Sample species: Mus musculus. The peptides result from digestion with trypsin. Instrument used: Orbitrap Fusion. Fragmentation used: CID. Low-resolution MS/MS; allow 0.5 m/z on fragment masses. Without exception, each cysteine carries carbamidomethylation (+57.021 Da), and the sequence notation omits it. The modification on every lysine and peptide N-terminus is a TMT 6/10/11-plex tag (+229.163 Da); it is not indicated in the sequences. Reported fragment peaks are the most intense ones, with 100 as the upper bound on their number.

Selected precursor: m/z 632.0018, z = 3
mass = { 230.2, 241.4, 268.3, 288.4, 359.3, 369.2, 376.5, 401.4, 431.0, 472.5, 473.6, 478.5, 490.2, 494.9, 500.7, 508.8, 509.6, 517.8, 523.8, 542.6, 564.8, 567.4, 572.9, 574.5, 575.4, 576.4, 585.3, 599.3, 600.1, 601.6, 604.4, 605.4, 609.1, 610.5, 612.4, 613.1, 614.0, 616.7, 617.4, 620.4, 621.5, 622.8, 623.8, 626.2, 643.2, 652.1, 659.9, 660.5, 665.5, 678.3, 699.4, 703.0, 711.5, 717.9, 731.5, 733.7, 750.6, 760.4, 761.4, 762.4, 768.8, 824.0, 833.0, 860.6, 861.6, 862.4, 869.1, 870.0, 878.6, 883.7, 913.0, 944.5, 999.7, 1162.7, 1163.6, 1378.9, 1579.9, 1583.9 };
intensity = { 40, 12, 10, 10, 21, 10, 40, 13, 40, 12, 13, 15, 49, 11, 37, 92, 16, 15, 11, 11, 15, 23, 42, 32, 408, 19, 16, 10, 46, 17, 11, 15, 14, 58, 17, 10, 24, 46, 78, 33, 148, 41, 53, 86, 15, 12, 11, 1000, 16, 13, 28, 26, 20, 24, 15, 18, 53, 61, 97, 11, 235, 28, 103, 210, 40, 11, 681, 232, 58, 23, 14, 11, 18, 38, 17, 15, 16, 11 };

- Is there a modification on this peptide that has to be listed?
  The answer is no.

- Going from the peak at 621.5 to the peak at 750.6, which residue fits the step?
  The distance between the peaks is 129.1, which fits the residue mass of glutamate (E), 129.0.

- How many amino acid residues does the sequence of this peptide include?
  11 amino acid residues.

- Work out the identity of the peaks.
  376.5 (y1), 621.5 (y3), 750.6 (y4), 878.6 (y5), 567.4 (y7^2), 660.5 (y8^2), 717.9 (y9^2), 768.8 (y10^2), 575.4 (b3), 761.4 (b4), 860.6 (b5), 572.9 (b7^2), 703.0 (b9^2), 508.8 (b6^2 or y6-H2O^2), 626.2 (parent-H2O^3), 576.4 (b3 isotope), 762.4 (b4 isotope)

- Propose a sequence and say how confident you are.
  ETDWVRQEMNK (confident, 99%)

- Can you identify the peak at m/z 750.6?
  m/z 750.6 is y4: the last 4 residues (EMNK), charge 1+.

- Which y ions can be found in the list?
  y1, y3, y4, y5, y7, y8, y9 and y10.